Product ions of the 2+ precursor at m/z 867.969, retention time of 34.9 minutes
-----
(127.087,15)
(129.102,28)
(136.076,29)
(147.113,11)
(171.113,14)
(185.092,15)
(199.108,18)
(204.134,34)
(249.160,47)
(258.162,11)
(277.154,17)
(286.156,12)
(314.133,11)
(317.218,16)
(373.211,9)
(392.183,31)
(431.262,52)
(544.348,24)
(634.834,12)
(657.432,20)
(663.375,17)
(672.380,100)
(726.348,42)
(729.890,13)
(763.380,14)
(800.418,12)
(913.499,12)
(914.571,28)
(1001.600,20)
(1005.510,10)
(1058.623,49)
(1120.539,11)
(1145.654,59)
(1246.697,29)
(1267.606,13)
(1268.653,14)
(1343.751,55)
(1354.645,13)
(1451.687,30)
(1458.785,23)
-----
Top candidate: IYDPTSGSGSLLINIGK, 99%
Elemental formula: C77H127N19O26
Theoretical neutral mass: 1733.9200 Da
Backbone bonds with an ion: 13 of 16
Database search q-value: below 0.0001
Order taken from the database: I1-Y2, G9-L11
Ion assignments:
129.102	y(1)-H2O
136.076	imm(Y)
147.113	y(1)
171.113	int. IG
199.108	int. PT
204.134	y(2)
249.160	a(2)
277.154	b(2)
314.133	int. DPT
317.218	y(3)
392.183	b(3)
431.262	y(4)
544.348	y(5)
657.432	y(6)
663.375	y(14)-H2O^2
672.380	y(14)^2
729.890	y(15)^2
914.571	y(9)
1001.600	y(10)
1058.623	y(11)
1145.654	y(12)
1246.697	y(13)
1343.751	y(14)
1458.785	y(15)
Probably co-isolated: VWPSFDEITTSTPEK (2+), giving b(2) 286.156, y(3) 373.211, y(7) 763.380, y(9) 1005.510, y(10) 1120.539, y(11) 1267.606, y(12) 1354.645, y(13) 1451.687

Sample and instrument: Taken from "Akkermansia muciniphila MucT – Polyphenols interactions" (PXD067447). The sample analysed here came from Akkermansia muciniphila ATCC BAA-835. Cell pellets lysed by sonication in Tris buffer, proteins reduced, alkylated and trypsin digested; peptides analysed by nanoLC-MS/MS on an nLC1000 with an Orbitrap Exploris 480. Conditions of this sample: strain: MucT (ATCC BAA-835); material: cells; medium: basal medium; treatment: vehicle control; time: 21 h. Proteins were digested with trypsin. Spectra were acquired by HCD fragmentation; the instrument was Orbitrap Exploris 480.